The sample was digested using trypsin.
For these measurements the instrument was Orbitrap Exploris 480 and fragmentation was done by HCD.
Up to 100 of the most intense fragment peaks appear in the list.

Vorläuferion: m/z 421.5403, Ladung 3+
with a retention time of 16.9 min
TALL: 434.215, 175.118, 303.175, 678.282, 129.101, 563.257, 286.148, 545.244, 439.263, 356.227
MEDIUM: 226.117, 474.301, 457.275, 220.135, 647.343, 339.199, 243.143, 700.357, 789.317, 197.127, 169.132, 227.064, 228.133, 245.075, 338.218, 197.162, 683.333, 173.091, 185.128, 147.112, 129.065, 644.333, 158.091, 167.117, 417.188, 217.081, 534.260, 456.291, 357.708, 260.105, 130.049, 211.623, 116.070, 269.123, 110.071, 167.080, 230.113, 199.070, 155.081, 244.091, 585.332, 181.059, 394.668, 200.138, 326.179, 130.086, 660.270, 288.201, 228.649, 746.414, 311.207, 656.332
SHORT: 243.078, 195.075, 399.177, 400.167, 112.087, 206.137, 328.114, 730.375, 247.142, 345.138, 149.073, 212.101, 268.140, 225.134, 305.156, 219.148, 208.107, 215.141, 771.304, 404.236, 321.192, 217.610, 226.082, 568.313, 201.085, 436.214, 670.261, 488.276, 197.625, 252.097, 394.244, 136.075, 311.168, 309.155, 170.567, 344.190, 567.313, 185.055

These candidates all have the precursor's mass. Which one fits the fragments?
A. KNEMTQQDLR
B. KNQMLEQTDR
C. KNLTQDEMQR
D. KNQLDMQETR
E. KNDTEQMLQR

Chosen: C (KNLTQDEMQR).

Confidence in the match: high
Annotation: immonium R-NH3 at 112.09; y1-NH3 at 158.09; y1 at 175.12; int(NL-CO) at 200.14; int(TQ-H2O) at 212.10; int(DE-CO) at 217.08; y3++ at 217.61; b4-H2O++ at 220.14; b2-H2O at 225.13; b2-NH3 at 226.12; int(DE-H2O) at 227.06; int(NL) at 228.13; int(TQ) at 230.11; b2 at 243.14; int(QD) at 244.09; int(DE) at 245.08; int(MQ) at 260.11; y2-NH3 at 286.15; y2 at 303.18; b3-H2O at 338.22; b3-NH3 at 339.20; int(TQD) at 345.14; b3 at 356.23; y6-H2O++ at 394.67; y3-NH3 at 417.19; y3 at 434.22; b4-H2O at 439.26; b4 at 457.28; y4-H2O at 545.24; y4 at 563.26; b5 at 585.33; y5-H2O at 660.27; y5 at 678.28; b6-NH3 at 683.33; b6 at 700.36; y6-NH3 at 789.32